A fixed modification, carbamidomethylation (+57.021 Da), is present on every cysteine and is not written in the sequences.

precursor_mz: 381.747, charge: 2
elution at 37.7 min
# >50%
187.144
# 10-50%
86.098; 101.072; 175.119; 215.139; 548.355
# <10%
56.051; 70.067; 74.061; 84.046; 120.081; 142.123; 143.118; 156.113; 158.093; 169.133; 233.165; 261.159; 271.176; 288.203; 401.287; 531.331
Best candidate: LFIGGKK
Assignment confidence: 60%
Could also be: something else [40%]
Fragment matches: [(86.098, "Imm-L/I"), (120.081, "Imm-F"), (233.165, "a2"), (261.159, "b2")]

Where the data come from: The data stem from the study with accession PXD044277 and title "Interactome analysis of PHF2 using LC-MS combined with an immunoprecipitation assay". Sample: Homo sapiens. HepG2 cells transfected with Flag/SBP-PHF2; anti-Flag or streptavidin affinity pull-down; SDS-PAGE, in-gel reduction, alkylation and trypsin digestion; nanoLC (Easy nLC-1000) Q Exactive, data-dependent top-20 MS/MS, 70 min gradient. The sample: strain: HepG2; material: cells; genotype: overexpression of Flag/SBP-tagged PHF2; extract: streptavidin affinity pull-down; treatment: bait: Flag/SBP-PHF2. Proteins were cut into peptides with trypsin. Measured on Q Exactive (HCD).